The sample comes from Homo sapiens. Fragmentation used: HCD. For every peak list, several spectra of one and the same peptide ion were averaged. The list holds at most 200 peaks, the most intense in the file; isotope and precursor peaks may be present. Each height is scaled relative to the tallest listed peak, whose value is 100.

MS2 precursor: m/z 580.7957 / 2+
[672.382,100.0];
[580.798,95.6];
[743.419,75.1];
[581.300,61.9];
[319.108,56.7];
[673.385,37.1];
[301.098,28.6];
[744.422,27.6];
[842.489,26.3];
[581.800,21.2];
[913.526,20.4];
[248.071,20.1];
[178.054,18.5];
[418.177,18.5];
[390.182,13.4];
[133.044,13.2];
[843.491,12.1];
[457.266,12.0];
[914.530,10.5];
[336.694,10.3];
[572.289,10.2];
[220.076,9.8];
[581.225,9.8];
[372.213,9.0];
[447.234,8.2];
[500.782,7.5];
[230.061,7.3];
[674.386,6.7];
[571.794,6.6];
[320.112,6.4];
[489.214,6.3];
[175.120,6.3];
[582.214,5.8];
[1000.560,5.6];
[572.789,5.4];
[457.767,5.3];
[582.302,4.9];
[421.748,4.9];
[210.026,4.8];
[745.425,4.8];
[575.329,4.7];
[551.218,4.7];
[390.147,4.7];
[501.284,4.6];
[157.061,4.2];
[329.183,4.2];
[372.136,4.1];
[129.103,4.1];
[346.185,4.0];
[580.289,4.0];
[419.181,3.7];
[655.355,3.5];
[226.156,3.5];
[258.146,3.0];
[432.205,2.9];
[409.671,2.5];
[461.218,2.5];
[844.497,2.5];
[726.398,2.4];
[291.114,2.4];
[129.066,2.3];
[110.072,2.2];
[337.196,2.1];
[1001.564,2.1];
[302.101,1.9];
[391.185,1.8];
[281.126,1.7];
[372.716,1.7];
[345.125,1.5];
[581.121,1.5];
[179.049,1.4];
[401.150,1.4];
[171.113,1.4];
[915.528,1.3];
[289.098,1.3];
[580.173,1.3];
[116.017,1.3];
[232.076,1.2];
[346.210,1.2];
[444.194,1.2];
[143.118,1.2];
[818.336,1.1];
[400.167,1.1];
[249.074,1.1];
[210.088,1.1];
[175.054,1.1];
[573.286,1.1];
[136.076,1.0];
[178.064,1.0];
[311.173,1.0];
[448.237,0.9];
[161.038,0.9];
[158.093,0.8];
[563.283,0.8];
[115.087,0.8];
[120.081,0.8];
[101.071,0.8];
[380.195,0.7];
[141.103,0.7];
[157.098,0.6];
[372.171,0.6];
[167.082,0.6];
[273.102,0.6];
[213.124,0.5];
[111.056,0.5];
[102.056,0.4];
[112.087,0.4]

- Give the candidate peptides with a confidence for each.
  C[Carbamidomethyl]SAVAPKTGNR
Reliability: very high
Alternatives: none

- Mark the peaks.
  * 112.087 = Imm-R-NH3
* 133.044 = a1
* 143.118 = internal AV-CO
* 158.093 = y1-NH3
* 171.113 = internal AV
* 175.120 = y1
* 220.076 = a2
* 226.156 = internal PK
* 230.061 = b2-H2O
* 248.071 = b2
* 249.074 = b2 iso1
* 258.146 = internal SAV
* 291.114 = a3
* 301.098 = b3-H2O
* 302.101 = b3-H2O iso1
* 319.108 = b3
* 320.112 = b3 iso1
* 329.183 = internal SAVA
* 336.694 = y6^2+
* 337.196 = y6^2+ iso1
* 346.185 = y3
* 372.213 = y7^2+
* 372.716 = y7^2+ iso1
* 390.182 = a4
* 391.185 = a4 iso1
* 400.167 = b4-H2O
* 418.177 = b4
* 419.181 = b4 iso1
* 421.748 = y8^2+
* 447.234 = y4
* 448.237 = y4 iso1
* 457.266 = y9^2+
* 457.767 = y9^2+ iso1
* 461.218 = a5
* 489.214 = b5
* 500.782 = y10^2+
* 501.284 = y10^2+ iso1
* 571.794 = p-H2O^2+
* 572.289 = p-NH3^2+
* 572.789 = p-NH3^2+ iso1
* 573.286 = p-NH3^2+ iso2
* 575.329 = y5
* 580.798 = p^2+
* 581.300 = p^2+ iso1
* 581.800 = p^2+ iso2
* 582.302 = p^2+ iso3
* 655.355 = y6-NH3
* 672.382 = y6
* 673.385 = y6 iso1
* 674.386 = y6 iso2
* 726.398 = y7-NH3
* 743.419 = y7
* 744.422 = y7 iso1
* 745.425 = y7 iso2
* 842.489 = y8
* 843.491 = y8 iso1
* 844.497 = y8 iso2
* 913.526 = y9
* 914.530 = y9 iso1
* 915.528 = y9 iso2
* 1000.560 = y10
* 1001.564 = y10 iso1

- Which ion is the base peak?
  Identity of m/z 672.382: y6 - the last 6 residues (PKTGNR), charge 1+.

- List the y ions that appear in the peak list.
  y1, y3, y4, y5, y6, y7, y8, y9 and y10.

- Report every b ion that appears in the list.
  b2, b3, b4 and b5.